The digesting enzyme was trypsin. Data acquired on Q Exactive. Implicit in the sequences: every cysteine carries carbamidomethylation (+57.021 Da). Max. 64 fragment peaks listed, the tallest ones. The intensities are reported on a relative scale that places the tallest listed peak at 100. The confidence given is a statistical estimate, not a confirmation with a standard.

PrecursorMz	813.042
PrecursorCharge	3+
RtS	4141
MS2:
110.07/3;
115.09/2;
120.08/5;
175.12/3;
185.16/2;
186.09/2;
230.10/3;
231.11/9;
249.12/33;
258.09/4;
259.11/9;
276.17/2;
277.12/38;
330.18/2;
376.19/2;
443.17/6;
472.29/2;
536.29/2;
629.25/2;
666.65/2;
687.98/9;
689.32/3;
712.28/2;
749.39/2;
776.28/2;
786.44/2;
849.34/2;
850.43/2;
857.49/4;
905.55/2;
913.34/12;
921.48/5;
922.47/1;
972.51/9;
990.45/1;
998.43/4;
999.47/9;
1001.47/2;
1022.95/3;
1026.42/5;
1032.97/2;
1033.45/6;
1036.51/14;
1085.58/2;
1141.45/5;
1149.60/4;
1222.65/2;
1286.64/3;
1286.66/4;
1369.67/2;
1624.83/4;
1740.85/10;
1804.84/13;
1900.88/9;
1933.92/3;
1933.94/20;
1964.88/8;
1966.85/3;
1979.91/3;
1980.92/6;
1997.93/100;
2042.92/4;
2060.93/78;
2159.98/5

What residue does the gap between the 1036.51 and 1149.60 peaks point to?
The two peaks differ by 113.09; this matches leucine or isoleucine (L/I), residue mass 113.08.

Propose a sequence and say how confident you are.
EFVPCGQWM[Oxidation]HIDATNVM[Oxidation]ITR [99%]

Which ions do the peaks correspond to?
175.12,y1
276.17,y2
536.29,y4
749.39,y6
921.48,y8
1036.51,y9
1149.60,y10
1286.66,y11
1804.84,y15
1964.88,y16
687.98,y17^3+
277.12,b2
376.19,b3
472.29,y4-CH4SO
857.49,y8-CH4SO
972.51,y9-CH4SO
1222.65,y11-CH4SO
1740.85,y15-CH4SO
1900.88,y16-CH4SO
1997.93,y17-CH4SO
1022.95,y17-NH3^2+
259.11,b2-H2O
249.12,a2
443.17,int. PCGQ
629.25,int. PCGQW
776.28,int. PCGQWM[Oxidation]
110.07,immonium H
120.08,immonium F